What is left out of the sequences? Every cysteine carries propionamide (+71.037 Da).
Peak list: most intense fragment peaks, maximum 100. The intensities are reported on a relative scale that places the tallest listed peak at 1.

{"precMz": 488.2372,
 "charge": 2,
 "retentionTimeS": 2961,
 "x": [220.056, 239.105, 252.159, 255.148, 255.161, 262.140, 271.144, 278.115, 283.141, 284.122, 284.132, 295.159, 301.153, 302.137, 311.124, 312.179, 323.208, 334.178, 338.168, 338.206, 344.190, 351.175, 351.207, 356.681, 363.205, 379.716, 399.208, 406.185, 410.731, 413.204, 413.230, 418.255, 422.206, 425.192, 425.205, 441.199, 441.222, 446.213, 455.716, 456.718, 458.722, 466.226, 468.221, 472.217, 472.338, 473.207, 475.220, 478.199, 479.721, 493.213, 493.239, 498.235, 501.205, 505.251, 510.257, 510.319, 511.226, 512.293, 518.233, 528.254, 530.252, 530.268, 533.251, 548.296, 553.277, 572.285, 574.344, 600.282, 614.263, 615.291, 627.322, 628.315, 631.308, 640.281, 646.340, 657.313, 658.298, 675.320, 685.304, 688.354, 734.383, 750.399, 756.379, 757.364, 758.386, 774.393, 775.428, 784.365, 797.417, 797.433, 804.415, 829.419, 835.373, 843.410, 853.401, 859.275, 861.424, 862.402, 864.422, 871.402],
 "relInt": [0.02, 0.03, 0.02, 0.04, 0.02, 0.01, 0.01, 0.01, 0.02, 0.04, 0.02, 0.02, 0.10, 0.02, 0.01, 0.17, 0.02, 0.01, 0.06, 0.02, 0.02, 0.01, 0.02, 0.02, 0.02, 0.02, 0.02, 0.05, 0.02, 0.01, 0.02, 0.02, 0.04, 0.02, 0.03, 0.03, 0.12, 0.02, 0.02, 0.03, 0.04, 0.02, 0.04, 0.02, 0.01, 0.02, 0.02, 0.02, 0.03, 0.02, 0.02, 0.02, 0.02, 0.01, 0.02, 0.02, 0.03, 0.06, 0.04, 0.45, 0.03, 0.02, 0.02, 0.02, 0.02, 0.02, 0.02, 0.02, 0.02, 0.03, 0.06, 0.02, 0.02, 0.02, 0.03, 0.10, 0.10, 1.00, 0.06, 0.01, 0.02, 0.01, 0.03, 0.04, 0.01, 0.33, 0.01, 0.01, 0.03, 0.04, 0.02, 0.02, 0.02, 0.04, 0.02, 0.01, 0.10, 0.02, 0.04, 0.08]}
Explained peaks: 312.179 [y2] | 441.222 [y3] | 528.254 [y4] | 675.320 [y5] | 338.168 [y5++] | 774.393 [y6] | 861.424 [y7] | 301.153 [b3] | 511.226 [y4-NH3] | 657.313 [y5-H2O] | 658.298 [y5-NH3] | 756.379 [y6-H2O] | 757.364 [y6-NH3] | 843.410 [y7-H2O] | 283.141 [b3-H2O] | 284.122 [b3-NH3] | 479.721 [prec-NH3++] | 334.178 [internal SVF]
Peptide: NSVFSEHR
Confidence in the match: 99%
Backbone bonds with an ion: 6 of 7; Precursor neutral mass: 974.460 Da; Termini: one end was not made by the enzyme

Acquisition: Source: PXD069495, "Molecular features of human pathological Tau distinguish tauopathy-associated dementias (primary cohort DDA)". Sample: Homo sapiens. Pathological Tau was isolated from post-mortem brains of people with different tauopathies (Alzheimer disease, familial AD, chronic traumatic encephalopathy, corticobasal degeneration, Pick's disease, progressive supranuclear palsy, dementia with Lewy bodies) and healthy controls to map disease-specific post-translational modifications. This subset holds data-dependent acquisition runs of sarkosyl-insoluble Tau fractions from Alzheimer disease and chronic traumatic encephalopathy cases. Sample details: material: cerebral cortex; clinical group: Alzheimer disease; extract: sarkosyl-insoluble fraction. Enzyme: trypsin. Acquisition was done on timsTOF Pro.